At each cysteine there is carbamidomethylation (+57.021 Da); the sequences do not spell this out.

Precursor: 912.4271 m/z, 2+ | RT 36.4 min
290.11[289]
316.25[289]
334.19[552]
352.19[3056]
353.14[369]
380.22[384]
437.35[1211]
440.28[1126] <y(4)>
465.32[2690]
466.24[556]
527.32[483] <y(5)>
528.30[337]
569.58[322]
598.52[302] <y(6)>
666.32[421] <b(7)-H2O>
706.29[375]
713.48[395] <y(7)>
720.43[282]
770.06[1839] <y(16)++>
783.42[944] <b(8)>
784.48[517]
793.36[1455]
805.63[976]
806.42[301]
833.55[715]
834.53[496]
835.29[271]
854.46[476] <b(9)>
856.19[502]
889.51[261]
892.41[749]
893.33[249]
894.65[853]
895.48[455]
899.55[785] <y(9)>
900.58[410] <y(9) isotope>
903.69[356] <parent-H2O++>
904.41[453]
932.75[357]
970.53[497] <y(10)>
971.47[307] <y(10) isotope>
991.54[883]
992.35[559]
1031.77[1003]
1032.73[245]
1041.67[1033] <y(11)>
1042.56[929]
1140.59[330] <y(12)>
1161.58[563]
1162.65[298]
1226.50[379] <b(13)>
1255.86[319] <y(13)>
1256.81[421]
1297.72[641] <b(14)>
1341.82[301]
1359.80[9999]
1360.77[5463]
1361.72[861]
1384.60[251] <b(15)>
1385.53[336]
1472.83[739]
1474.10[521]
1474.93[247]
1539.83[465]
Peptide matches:
* GVEPDADVAADADASPAPR, 99%
Modified residues: none
Chemical formula: C75H118N22O31
Theoretical neutral mass: 1822.8333 Da
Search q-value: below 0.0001
Neutral mass: 1822.840 Da

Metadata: Organism of origin: Cutibacterium granulosum DSM 20700. The enzyme used for digestion was trypsin. Measured on Orbitrap Fusion Lumos (CID). Low-resolution MS/MS; allow 0.5 m/z on fragment masses.